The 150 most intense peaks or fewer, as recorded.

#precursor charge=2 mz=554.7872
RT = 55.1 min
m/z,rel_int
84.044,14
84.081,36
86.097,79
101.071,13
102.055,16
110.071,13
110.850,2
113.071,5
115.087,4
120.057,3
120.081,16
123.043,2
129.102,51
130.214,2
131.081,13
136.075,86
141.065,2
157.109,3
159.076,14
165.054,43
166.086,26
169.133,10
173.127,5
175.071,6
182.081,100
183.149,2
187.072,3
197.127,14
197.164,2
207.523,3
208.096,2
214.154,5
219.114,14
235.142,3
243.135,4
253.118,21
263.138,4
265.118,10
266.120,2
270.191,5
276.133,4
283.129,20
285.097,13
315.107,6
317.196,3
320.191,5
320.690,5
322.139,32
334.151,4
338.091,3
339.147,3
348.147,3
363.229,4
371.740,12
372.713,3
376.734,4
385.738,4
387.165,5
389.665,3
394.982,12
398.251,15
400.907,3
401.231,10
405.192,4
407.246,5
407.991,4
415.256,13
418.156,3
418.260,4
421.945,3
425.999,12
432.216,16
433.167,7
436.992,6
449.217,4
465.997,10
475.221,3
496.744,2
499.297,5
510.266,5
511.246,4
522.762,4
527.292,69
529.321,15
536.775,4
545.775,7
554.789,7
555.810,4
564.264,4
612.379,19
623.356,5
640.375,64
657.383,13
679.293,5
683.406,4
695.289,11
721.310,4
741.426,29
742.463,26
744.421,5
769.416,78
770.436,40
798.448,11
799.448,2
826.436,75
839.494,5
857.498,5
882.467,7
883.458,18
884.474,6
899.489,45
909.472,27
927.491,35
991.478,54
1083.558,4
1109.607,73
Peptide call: RLQELEGTY
Estimated confidence: 0.99
Chemical formula: C48H77N13O17
Calculated monoisotopic mass: 1107.5560 Da
Error: +3.4 ppm
Explained intensity: 53%
Protein's organism: Homo sapiens
Precursor neutral mass: 1107.560 Da
Order not fixed by the main ion series: R1-L2
Annotated peaks: immonium E-H2O 84.04, immonium L/I 86.10, immonium Q 101.07, immonium E 102.06, int. GT-CO 131.08, immonium Y 136.08, int. GT-H2O 141.07, int. GT 159.08, y1 182.08, int. EG 187.07, int. EL 243.14, y2-H2O 265.12, y2-H2O 13C 266.12, b2 270.19, y2 283.13, b5++ 320.69, y3-H2O 322.14, b3 398.25, a4 499.30, b4-NH3 510.27, b4 527.29, prec-H2O++ 545.78, y5-H2O 564.26, a5 612.38, b5-NH3 623.36, b5 640.38, a6 741.43, b6 769.42, a7 798.45, a7 13C 799.45, b7 826.44, a8 899.49, b8-H2O 909.47, b8 927.49

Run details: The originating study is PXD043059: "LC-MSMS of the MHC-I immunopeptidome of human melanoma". The origin of the sample is Homo sapiens. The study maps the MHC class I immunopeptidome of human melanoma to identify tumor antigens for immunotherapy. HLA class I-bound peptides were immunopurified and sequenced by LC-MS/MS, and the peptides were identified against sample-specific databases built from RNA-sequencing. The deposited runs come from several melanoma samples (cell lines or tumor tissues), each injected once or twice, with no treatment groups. Conditions of this sample: extract: MHC class I immunoprecipitated peptides. Was there a digestion step? No, the peptides were measured without protease treatment. These spectra were measured on orbitrap.